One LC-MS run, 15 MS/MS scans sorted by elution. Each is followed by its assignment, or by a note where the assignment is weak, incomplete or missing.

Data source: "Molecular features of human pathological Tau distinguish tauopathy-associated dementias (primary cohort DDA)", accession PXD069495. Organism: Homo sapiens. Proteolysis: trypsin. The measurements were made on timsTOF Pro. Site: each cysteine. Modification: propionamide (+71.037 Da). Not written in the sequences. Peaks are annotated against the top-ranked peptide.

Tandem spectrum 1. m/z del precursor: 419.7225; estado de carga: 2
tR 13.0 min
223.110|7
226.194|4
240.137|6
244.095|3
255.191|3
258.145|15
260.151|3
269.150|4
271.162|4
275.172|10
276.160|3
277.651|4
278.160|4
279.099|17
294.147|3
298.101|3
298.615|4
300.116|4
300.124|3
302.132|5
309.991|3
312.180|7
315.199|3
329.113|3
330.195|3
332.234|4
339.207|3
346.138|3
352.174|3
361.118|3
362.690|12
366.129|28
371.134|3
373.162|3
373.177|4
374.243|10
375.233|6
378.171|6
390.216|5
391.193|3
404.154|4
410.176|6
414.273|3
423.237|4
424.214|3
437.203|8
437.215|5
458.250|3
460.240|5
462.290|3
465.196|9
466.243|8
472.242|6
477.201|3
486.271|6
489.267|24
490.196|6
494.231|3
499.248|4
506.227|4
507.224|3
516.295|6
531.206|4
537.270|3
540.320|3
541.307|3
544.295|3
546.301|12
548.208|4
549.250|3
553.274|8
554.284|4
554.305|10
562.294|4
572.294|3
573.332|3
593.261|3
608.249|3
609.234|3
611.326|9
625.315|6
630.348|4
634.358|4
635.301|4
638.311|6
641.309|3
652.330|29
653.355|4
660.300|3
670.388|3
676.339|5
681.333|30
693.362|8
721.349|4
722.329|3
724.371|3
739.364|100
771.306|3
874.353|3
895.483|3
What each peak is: 275.172: y2 +QK, 374.243: y3 +V, 489.267: y4 +D, 652.330: y5 +Y, 739.364: y6 +S, 465.196: b4, 258.145: y2-17, 472.242: y4-17, 635.301: y5-17, 721.349: y6-18, 722.329: y6-17, 437.203: a4, 366.129: internal SYD, 506.227: internal YDVQ
Best candidate: VSYDVQK [high, 99%]
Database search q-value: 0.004 | Species: Homo sapiens

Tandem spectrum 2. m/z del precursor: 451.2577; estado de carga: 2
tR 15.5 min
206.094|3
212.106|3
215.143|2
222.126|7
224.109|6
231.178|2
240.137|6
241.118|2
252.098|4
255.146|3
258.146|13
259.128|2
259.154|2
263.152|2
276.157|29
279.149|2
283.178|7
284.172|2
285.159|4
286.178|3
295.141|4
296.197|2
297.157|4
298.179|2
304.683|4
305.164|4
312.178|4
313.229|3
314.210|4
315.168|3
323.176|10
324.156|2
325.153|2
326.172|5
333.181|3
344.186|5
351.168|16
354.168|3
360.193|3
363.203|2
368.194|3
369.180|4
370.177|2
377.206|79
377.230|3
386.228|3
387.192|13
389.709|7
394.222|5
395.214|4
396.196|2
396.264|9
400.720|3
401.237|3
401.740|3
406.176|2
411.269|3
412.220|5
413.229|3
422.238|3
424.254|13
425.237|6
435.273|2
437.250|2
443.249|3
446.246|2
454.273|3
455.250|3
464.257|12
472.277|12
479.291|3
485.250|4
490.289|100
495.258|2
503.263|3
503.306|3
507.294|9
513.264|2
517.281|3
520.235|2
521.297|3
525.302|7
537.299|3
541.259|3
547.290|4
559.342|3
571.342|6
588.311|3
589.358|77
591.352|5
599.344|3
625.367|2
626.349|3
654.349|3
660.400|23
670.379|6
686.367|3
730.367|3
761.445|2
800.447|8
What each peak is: 276.157: y2 +EK, 377.206: y3 +T, 490.289: y4 +L, 589.358: y5 +V, 660.400: y6 +A, 761.445: y7 +T, 412.220: b5, 525.302: b6 +L, 626.349: b7 +T, 258.146: y2-18, 259.128: y2-17, 472.277: y4-18, 571.342: y5-18, 286.178: y5-18(2+), 295.141: b4-18, 507.294: b6-18, 296.197: internal VLT-18, 314.210: internal VLT, 326.172: internal LTE-18, 344.186: internal LTE, 443.249: internal VLTE
Best candidate: GT[Dehydrated]TAVLTEK [fairly high, 85%]
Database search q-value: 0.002 | Species: Homo sapiens

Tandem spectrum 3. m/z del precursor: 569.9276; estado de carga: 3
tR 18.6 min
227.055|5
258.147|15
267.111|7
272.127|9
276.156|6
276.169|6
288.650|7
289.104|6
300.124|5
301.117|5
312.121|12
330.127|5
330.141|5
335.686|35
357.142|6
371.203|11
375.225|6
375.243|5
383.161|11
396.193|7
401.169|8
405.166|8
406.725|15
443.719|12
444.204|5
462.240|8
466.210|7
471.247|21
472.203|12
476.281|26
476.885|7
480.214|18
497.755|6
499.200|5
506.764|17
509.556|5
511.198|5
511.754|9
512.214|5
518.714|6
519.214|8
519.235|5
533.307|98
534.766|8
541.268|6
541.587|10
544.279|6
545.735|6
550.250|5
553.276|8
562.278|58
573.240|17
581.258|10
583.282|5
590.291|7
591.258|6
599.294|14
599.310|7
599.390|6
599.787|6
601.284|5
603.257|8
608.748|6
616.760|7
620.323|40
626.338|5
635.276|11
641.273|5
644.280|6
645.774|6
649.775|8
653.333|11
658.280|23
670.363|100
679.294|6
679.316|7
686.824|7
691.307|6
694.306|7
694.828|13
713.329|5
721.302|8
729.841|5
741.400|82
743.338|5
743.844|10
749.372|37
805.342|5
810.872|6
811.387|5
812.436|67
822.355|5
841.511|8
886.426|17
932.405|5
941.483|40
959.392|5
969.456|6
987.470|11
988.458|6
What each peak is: no assignments
Best candidate: no reliable match

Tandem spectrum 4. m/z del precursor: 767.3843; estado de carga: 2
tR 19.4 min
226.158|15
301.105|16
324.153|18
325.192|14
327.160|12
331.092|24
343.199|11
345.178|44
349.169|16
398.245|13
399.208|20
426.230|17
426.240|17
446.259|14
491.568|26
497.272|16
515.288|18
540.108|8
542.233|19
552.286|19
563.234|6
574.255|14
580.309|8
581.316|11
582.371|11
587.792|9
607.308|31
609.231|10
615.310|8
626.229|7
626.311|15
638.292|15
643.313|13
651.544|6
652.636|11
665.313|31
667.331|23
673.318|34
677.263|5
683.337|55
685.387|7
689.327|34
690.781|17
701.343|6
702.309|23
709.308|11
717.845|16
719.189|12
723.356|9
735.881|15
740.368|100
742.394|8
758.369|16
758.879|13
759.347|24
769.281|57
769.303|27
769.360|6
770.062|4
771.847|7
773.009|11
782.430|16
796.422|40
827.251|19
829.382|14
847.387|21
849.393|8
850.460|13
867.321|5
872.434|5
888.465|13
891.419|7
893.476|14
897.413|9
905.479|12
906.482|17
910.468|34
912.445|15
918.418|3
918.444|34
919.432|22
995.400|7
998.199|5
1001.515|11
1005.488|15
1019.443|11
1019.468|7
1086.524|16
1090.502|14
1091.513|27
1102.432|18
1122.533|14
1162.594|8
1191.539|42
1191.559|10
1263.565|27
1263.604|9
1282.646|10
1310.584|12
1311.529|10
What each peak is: 689.327: y6, 847.387: y8 +SA, 918.418: y9 +A, 1019.468: y10 +T, 1090.502: y11 +A, 1191.559: y12 +T, 717.845: y15(2+) +ATA, 343.199: b4, 515.288: b6 +TA, 829.382: y8-18, 673.318: y14-18(2+), 325.192: b4-18, 426.230: b5-18, 497.272: b6-18, 758.369: precursor-18(2+), 758.879: precursor-17(2+)
Best candidate: VATATATASAEQEGAR [fairly high, 85%]
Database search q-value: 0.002 | Species: Homo sapiens

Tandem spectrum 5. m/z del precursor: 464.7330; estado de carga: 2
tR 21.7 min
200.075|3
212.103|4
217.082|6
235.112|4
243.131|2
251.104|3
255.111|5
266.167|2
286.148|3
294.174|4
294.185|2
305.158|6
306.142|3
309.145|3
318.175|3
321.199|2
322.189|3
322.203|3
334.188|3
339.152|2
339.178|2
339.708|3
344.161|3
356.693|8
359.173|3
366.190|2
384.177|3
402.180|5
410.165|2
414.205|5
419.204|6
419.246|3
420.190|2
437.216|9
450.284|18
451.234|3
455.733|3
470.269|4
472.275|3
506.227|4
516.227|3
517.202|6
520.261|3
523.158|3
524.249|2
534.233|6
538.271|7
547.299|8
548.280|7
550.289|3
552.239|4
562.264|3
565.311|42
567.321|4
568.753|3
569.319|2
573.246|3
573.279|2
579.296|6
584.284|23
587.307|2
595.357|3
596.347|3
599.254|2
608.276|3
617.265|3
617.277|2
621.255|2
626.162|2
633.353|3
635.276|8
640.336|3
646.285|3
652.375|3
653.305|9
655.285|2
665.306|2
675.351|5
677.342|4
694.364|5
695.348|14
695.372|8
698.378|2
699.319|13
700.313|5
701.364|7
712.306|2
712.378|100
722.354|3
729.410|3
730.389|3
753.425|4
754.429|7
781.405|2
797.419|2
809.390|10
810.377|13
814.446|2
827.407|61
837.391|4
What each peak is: 294.185: y2 +FK, 450.284: y3 +R, 565.311: y4 +D, 712.378: y5 +F, 356.693: y5(2+), 827.407: y6 +D, 414.205: y6(2+), 217.082: b2 +TD, 635.276: b5 +FDR, 547.299: y4-18, 548.280: y4-17, 694.364: y5-18, 695.348: y5-17, 809.390: y6-18, 810.377: y6-17, 617.265: b5-18, 419.204: internal FDR, 534.233: internal DFDR
Best candidate: TDFDRFK [high, 98%]
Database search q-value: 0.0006 | Species: Homo sapiens

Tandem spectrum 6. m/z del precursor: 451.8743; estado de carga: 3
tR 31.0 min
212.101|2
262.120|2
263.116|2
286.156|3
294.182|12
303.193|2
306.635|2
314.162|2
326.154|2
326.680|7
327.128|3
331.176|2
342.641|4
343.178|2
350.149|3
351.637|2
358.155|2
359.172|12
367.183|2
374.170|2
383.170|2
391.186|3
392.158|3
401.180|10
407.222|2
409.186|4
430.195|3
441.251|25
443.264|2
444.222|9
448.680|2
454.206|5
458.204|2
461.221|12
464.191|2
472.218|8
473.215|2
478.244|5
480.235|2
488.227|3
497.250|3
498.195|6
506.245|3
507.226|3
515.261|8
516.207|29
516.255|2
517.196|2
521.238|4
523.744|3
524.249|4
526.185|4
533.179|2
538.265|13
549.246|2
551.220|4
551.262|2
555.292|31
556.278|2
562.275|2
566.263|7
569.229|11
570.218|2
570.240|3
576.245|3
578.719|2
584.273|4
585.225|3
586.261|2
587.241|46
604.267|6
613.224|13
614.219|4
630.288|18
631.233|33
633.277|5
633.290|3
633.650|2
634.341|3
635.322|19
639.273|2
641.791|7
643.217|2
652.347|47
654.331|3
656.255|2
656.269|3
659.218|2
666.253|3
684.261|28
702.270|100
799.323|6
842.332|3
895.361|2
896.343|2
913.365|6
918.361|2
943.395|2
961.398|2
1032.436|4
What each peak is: 294.182: y2 +FK, 441.251: y3 +F, 555.292: y4 +N, 652.347: y5 +P, 326.680: y5(2+), 584.273: y9(2+), 641.791: y10(2+) +D, 343.178: b3 +ADR, 472.218: b4 +E, 587.241: b5 +D, 702.270: b6 +D, 351.637: b6(2+), 799.323: b7 +P, 913.365: b8 +N, 538.265: y4-17, 635.322: y5-17, 633.277: y10-17(2+), 454.206: b4-18, 569.229: b5-18, 570.218: b5-17, 684.261: b6-18, 895.361: b8-18, 896.343: b8-17, 448.680: b8-17(2+), 444.222: a4, 262.120: internal NF, 327.128: internal DPN, 359.172: internal PNF, 383.170: internal DRE-18, 401.180: internal DRE, 409.186: internal NFF, 506.245: internal PNFF, 516.207: internal DRED
Best candidate: ADREDDPNFFK [high, 99%]
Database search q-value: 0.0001

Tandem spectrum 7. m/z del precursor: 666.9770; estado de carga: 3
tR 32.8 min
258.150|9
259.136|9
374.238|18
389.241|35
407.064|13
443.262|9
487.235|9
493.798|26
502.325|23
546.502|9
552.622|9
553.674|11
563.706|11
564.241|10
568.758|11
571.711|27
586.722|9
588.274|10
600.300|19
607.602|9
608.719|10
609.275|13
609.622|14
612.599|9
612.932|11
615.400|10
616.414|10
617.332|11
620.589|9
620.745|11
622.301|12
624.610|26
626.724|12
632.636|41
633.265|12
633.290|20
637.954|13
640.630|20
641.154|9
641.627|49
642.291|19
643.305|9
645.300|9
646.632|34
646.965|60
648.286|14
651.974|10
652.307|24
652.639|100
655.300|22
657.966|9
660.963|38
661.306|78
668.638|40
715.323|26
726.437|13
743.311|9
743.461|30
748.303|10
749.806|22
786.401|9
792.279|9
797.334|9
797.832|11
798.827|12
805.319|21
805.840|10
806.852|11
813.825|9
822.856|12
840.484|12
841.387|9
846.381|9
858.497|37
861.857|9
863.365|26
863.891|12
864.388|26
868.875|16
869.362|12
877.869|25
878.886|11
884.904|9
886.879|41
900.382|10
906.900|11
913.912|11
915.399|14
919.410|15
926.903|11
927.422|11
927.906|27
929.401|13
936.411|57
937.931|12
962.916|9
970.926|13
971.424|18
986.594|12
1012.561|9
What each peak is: no assignments
Best candidate: not identified

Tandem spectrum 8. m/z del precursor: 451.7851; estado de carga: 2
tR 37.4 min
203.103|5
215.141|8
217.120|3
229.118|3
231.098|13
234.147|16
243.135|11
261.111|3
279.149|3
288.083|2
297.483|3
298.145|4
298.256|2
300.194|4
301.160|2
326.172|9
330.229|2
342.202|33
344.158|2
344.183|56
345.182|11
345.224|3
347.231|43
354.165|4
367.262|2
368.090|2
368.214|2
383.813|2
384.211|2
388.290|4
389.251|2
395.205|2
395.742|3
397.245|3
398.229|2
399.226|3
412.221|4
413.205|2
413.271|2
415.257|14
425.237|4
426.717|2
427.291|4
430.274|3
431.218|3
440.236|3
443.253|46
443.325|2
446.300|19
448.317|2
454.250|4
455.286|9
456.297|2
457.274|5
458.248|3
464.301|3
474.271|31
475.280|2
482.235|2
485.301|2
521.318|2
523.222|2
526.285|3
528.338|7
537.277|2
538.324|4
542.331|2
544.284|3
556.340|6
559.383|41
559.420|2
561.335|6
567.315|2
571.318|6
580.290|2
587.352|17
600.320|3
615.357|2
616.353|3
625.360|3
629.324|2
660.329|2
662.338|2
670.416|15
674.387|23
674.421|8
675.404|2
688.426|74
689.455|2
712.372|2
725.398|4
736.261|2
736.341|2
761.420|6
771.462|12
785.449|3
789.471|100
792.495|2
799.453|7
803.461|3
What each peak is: 234.147: y2 +SK, 347.231: y3 +I, 446.300: y4 +V, 559.383: y5 +L, 688.426: y6 +E, 789.471: y7 +T, 215.141: b2 +IT, 344.183: b3 +E, 457.274: b4 +L, 556.340: b5 +V, 217.120: y2-17, 670.416: y6-18, 771.462: y7-18, 326.172: b3-18, 538.324: b5-18, 203.103: internal TE-28, 231.098: internal TE, 243.135: internal EL, 300.194: internal VIS, 342.202: internal ELV, 443.253: internal TELV, 455.286: internal ELVI
Best candidate: ITELVISK [high, 99%]
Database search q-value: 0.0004 | Species: Homo sapiens

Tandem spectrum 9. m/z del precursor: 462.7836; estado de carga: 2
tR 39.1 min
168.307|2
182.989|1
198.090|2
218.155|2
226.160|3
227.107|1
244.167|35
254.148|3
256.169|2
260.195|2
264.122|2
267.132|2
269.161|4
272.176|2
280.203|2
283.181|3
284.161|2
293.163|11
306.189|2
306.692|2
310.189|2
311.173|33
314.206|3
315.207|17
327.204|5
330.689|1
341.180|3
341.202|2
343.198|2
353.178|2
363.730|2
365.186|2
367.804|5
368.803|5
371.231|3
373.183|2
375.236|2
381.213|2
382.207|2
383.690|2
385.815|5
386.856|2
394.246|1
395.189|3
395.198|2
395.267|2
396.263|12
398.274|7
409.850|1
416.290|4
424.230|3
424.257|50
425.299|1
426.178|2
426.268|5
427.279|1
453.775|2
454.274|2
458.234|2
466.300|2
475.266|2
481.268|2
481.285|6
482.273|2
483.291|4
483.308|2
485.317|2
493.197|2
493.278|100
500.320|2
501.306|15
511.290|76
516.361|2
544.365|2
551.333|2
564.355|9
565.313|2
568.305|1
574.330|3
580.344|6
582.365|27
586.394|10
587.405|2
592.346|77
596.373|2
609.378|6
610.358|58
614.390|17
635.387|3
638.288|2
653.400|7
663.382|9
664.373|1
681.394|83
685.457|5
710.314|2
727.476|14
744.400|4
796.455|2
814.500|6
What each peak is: 244.167: y2 +PK, 315.207: y3 +A, 501.306: y5 +SV, 614.390: y6 +L, 727.476: y7 +L, 198.090: b2 +QS[Dehydrated], 311.173: b3 +L, 424.257: b4 +L, 511.290: b5 +S, 610.358: b6 +V, 681.394: b7 +A, 396.263: y4-18, 483.291: y5-18, 293.163: b3-18, 493.278: b5-18, 592.346: b6-18, 663.382: b7-18, 664.373: b7-17, 283.181: a3, 582.365: a6, 653.400: a7, 453.775: precursor-18(2+), 371.231: internal LSVA, 454.274: precursor-18(2+) isotope
Best candidate: QS[Dehydrated]LLSVAPK [medium, 75%]

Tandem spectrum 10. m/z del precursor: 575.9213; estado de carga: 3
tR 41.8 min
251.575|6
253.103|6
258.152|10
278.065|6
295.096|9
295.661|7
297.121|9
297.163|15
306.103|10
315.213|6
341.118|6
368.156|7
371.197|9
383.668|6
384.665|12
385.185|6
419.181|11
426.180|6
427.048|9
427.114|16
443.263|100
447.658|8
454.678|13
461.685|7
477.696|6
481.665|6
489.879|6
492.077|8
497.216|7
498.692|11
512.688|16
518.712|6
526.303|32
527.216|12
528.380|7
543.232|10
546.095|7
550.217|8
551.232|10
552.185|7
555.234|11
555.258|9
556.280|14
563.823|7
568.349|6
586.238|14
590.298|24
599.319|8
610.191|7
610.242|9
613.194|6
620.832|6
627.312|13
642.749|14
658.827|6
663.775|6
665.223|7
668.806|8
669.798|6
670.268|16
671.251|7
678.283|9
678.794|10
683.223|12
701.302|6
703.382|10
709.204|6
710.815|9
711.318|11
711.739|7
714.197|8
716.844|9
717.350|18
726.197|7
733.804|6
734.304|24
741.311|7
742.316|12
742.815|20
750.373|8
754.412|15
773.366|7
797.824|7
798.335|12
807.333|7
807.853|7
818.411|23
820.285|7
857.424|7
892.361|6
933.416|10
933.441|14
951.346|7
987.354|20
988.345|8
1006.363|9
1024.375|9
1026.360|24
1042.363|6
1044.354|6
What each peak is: 443.263: y4, 590.298: y5 +M[Oxidation], 703.382: y6 +L, 818.411: y7 +D, 550.217: y9(2+) +ID[Cation:Fe], 678.283: y12(2+) +GQA, 742.316: y13(2+) +Q, 371.197: b3 +LEQ, 556.280: b5 +GQ, 627.312: b6 +A, 526.303: y5-64, 754.412: y7-64, 733.804: y13-17(2+), 797.824: y14-18(2+), 599.319: a6, 385.185: internal QGQA, 742.815: y13(2+) isotope
Best candidate: LEQGQAIDDLM[Oxidation]PAQK plus an iron(III) ion in place of three protons (+52.911 Da), site not determined [fairly high, 90%]
Species: Homo sapiens

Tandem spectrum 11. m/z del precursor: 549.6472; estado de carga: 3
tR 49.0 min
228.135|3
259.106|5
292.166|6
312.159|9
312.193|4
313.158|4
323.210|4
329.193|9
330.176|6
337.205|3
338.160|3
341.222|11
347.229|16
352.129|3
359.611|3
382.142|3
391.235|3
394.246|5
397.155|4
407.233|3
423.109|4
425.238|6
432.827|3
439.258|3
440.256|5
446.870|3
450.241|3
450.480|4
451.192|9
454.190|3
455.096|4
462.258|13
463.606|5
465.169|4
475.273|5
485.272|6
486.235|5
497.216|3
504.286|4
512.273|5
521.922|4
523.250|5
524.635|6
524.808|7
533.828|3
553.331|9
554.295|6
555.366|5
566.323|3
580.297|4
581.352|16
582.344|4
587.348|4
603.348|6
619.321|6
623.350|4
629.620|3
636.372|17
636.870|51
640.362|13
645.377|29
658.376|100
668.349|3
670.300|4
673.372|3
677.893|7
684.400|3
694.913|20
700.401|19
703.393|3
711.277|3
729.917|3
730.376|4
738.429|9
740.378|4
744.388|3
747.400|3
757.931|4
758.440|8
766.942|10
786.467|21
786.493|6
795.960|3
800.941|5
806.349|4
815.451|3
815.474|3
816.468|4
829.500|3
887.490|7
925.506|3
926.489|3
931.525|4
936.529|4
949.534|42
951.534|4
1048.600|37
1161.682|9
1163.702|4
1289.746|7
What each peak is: 347.229: y3 +LSK, 462.258: y4 +D, 658.376: y6 +PV, 786.467: y7 +K, 949.534: y8 +Y, 475.273: y8(2+), 1048.600: y9 +V, 524.808: y9(2+), 1161.682: y10 +I, 581.352: y10(2+), 1289.746: y11 +Q, 645.377: y11(2+), 694.913: y12(2+) +V, 738.429: y13(2+) +S, 766.942: y14(2+) +G, 259.106: b4, 486.235: b6 +VQ, 640.362: y6-18, 931.525: y8-18, 636.372: y11-18(2+), 636.870: y11-17(2+), 729.917: y13-17(2+), 757.931: y14-18(2+), 228.135: internal VQ, 292.166: internal YK, 341.222: internal VQI, 391.235: internal VYK, 425.238: internal PVDL, 504.286: internal QIVY, 512.273: internal PVDLS
Best candidate: GGGSVQIVYKPVDLSK [high, 99%]
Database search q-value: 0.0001 | Species: Homo sapiens

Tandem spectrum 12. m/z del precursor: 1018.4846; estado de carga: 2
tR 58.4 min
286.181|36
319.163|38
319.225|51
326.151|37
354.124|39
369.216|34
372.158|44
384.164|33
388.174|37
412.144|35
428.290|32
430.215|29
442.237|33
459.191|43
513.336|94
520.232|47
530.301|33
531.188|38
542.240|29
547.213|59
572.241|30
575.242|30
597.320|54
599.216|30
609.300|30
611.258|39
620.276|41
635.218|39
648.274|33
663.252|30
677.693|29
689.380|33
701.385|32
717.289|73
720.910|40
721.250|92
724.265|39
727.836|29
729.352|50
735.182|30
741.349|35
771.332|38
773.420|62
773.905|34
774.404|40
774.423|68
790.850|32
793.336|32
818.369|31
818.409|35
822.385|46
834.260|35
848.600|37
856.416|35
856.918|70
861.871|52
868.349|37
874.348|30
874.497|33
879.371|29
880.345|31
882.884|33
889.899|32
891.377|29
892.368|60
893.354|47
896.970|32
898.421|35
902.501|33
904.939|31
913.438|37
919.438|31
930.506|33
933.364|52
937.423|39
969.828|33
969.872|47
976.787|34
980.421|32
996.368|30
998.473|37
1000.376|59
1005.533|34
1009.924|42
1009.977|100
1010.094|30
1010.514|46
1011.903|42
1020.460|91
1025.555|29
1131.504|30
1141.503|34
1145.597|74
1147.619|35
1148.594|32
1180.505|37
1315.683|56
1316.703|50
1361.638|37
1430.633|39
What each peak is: 513.336: y5, 774.423: y7 +SC, 930.506: y9 +GV, 1145.597: y12 +GGT, 1315.683: y14 +GL, 547.213: b5, 721.250: b6 +C, 891.377: b8 +GL, 818.409: y16-17(2+), 874.348: b8-17, 1009.977: precursor-17(2+)
Best candidate: NPN[Deamidated]GYCGLGGTGVSCPVGIK [low, 50%]; N[Deamidated]PNGYCGLGGTGVSCPVGIK [very low, 5%]

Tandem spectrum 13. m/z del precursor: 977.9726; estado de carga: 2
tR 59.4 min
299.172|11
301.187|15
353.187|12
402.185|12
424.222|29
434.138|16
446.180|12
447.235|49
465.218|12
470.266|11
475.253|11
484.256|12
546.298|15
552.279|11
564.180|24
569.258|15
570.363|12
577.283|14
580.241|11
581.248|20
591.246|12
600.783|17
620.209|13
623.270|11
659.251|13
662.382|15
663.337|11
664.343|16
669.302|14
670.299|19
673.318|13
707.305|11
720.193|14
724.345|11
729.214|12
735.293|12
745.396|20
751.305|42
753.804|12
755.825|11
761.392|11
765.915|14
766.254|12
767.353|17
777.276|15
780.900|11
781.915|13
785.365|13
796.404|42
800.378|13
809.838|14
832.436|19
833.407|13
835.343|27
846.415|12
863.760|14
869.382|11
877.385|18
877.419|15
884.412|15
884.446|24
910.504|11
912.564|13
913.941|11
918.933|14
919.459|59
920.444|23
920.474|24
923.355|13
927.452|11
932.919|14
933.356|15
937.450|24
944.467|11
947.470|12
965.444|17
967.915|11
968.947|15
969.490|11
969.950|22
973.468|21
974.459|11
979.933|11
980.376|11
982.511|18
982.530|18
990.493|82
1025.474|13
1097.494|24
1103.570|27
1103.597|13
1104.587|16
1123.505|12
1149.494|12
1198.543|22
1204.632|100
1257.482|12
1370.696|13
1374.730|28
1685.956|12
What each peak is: 447.235: y4, 546.298: y5 +V, 745.396: y7 +QA, 832.436: y8 +S, 919.459: y9 +S, 990.493: y10 +A, 1103.570: y11 +L, 1204.632: y12 +T, 1374.730: y14 +GI, 761.392: y15(2+) +M[Oxidation], 751.305: b7, 965.444: b9 +TL, 1123.505: b11 +AS, 973.468: y10-17, 564.180: b5-17, 620.209: b6-18, 835.343: b8-17, 937.450: a9, 968.947: precursor-18(2+), 299.172: internal QAV, 465.218: internal FM[Oxidation]GI
Best candidate: GNDFM[Oxidation]GITLASSQAVSNAR [high, 99%]
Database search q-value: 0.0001 | Species: Homo sapiens

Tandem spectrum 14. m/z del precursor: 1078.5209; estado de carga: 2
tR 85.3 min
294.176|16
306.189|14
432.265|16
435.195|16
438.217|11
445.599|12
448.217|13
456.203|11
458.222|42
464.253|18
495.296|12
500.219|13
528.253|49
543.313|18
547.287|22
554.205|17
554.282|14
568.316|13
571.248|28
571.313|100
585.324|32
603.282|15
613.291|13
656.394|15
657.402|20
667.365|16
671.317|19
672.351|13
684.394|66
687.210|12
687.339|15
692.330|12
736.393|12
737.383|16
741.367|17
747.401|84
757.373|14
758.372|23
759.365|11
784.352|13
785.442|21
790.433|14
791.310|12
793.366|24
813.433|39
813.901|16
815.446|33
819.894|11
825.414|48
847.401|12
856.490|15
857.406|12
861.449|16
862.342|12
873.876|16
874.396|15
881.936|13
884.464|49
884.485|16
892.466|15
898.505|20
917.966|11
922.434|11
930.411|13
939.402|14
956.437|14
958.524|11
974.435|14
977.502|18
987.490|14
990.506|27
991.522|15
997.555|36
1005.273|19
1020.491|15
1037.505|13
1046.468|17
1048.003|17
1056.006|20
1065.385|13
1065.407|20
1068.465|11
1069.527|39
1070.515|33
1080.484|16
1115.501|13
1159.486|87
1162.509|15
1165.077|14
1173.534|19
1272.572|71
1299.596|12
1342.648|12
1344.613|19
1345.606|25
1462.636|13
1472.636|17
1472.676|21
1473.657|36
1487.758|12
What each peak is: 758.372: y6, 930.411: y8 +GD, 1159.486: y10 +NN[Deamidated], 1272.572: y11 +I, 1472.636: y13 +EA, 793.366: y14(2+) +I, 458.222: b4, 571.313: b5 +L, 684.394: b6 +I, 813.433: b7 +E, 884.464: b8 +A, 997.555: b9 +I, 464.253: y4-18, 571.248: y10-18(2+), 784.352: y14-18(2+), 1020.491: y18-17(2+), 554.282: b5-17, 667.365: b6-17, 543.313: a5, 656.394: a6, 785.442: a7, 1069.527: precursor-18(2+)
Best candidate: VTEQLIEAINN[Deamidated]GDFEAYTK [low, 40%]

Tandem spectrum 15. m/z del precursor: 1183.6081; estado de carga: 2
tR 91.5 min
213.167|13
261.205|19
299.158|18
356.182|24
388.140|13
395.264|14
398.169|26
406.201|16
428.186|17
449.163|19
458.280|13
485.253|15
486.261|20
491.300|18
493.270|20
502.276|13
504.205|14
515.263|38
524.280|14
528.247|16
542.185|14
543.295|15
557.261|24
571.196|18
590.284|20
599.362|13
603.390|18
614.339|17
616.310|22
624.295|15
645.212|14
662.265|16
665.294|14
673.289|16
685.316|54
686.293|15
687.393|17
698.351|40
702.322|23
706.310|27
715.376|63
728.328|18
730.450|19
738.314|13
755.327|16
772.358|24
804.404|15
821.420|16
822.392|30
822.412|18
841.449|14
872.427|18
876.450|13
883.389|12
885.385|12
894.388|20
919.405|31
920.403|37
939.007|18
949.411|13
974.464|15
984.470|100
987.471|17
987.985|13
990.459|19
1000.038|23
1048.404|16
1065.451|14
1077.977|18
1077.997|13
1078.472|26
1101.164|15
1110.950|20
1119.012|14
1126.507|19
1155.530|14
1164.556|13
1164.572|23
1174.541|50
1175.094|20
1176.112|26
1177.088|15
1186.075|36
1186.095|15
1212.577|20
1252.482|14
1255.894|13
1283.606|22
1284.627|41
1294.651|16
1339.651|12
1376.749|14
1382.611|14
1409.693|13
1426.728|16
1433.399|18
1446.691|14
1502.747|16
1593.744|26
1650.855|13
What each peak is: 603.390: y5, 1650.855: y15, 502.276: b5
Best candidate: TVMVANVGPASYNVEETLTTLR as its M+1 isotope [very low, 15%]; TVMVANVGPASYN[Deamidated]VEETLTTLR [very low, 10%]; TVMVANVGPASYNVEETLTTLR[Deamidated] [very low, 10%]